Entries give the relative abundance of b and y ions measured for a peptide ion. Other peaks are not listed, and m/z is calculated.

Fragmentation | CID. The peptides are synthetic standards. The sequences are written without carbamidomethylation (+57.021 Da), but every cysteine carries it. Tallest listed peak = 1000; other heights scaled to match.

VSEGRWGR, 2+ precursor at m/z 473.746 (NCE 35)
175.119  110 (y1+)
187.108  50 (b2+)
232.140  50 (y2+)
287.664  330 (y4++)
316.150  1000 (b3+)
316.175  30 (y5++)
358.180  10 (b6++)
373.172  90 (b4+)
380.696  170 (y6++)
386.690  20 (b7++)
418.220  210 (y3+)
424.212  200 (y7++)
529.273  90 (b5+)
574.321  100 (y4+)
631.342  40 (y5+)
715.352  70 (b6+)
760.385  90 (y6+)
772.374  130 (b7+)
847.417  30 (y7+)

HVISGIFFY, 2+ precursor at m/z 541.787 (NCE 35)
182.081  170 (y1+)
329.150  350 (y2+)
350.219  20 (b3+)
377.716  110 (b7++)
437.251  120 (b4+)
451.250  1000 (b8++)
476.218  250 (y3+)
607.356  340 (b6+)
733.356  20 (y6+)
754.425  680 (b7+)
901.493  540 (b8+)

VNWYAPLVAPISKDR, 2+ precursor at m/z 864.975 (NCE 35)
400.198  50 (b3+)
505.273  10 (y4+)
548.330  50 (y10++)
563.261  20 (b4+)
583.848  50 (y11++)
618.357  20 (y5+)
634.298  60 (b5+)
665.380  50 (y12++)
715.410  180 (y6+)
758.420  90 (y13++)
786.447  250 (y7+)
815.441  20 (y14++)
844.435  20 (b7+)
885.515  80 (y8+)
943.504  30 (b8+)
998.599  40 (y9+)
1014.541  20 (b9+)
1095.652  1000 (y10+)
1166.689  260 (y11+)
1329.753  70 (y12+)
1554.832  30 (b14+)

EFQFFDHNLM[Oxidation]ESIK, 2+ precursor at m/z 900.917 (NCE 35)
347.229  154 (y3+)
405.177  231 (b3+)
476.271  231 (y4+)
552.245  231 (b4+)
589.767  77 (b9++)
623.307  231 (y5+)
625.298  154 (y10++)
663.285  154 (b10++)
698.832  615 (y11++)
727.806  231 (b11++)
736.391  308 (y6+)
762.861  846 (y12++)
771.322  231 (b12++)
814.341  154 (b6+)
827.864  308 (b13++)
836.395  846 (y13++)
850.434  769 (y7+)
951.400  539 (b7+)
987.493  1000 (y8+)
1065.443  385 (b8+)
1102.520  1000 (y9+)
1178.526  385 (b9+)
1249.588  846 (y10+)
1325.562  231 (b10+)
1396.657  461 (y11+)
1454.604  385 (b11+)
1524.715  154 (y12+)
1654.721  231 (b13+)

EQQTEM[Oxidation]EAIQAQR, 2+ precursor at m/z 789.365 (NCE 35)
303.178  90 (y2+)
374.215  320 (y3+)
502.273  1000 (y4+)
546.261  20 (y9++)
615.357  290 (y5+)
616.257  80 (b5+)
660.814  170 (y11++)
686.394  180 (y6+)
763.293  60 (b6+)
815.437  140 (y7+)
892.335  30 (b7+)
962.472  280 (y8+)
963.372  130 (b8+)
1076.456  290 (b9+)
1091.515  110 (y9+)
1192.563  150 (y10+)
1204.515  140 (b10+)
1275.552  50 (b11+)
1320.621  40 (y11+)
1403.611  70 (b12+)